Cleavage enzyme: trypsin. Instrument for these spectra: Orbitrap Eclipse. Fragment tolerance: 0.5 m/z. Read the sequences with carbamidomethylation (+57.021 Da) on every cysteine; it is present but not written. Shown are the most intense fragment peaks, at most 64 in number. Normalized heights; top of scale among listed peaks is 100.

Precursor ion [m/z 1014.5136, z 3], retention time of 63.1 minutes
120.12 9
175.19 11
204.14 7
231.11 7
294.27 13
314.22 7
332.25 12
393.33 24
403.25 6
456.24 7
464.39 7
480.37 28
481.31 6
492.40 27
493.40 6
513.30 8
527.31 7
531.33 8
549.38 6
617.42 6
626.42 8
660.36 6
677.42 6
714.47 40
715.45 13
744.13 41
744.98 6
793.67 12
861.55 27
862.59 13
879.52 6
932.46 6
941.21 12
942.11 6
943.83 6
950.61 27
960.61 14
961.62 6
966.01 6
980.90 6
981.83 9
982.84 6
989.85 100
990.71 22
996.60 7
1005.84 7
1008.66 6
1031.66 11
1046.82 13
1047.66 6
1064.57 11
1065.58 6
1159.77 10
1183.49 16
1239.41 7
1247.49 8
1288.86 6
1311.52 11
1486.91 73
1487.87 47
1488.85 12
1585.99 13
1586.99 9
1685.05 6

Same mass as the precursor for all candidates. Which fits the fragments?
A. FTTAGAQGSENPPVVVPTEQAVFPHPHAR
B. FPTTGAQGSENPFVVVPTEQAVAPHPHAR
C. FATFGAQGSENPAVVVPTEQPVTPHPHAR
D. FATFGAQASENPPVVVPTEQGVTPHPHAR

Candidate A: FTTAGAQGSENPPVVVPTEQAVFPHPHAR. Per candidate, the matched b and y ions number 24 for A, 5 for B, 6 for C and 6 for D.

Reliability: 99%
What each peak is: 120.12 [immonium F] | 175.19 [y1] | 231.11 [b2-18] | 332.25 [b3-18] | 393.33 [a4] | 403.25 [b4-18] | 480.37 [y4] | 481.31 [y4 13C] | 531.33 [b6-18] | 549.38 [b6] | 617.42 [y5] | 677.42 [b7] | 714.47 [y6] | 715.45 [y6 13C] | 744.13 [y13(2+)] | 793.67 [y14(2+)] | 861.55 [y7] | 862.59 [y7 13C] | 932.46 [b10-18] | 941.21 [y17(2+)] | 950.61 [b10] | 960.61 [y8] | 961.62 [y8 13C] | 989.85 [y18(2+)] | 1008.66 [precursor-18(3+)] | 1031.66 [y9] | 1046.82 [y19(2+)] | 1064.57 [b11] | 1065.58 [b11 13C] | 1159.77 [y10] | 1183.49 [y22(2+)] | 1247.49 [y23(2+)] | 1288.86 [y11] | 1311.52 [y25(2+)] | 1486.91 [y13] | 1487.87 [y13 13C] | 1585.99 [y14] | 1586.99 [y14 13C] | 1685.05 [y15]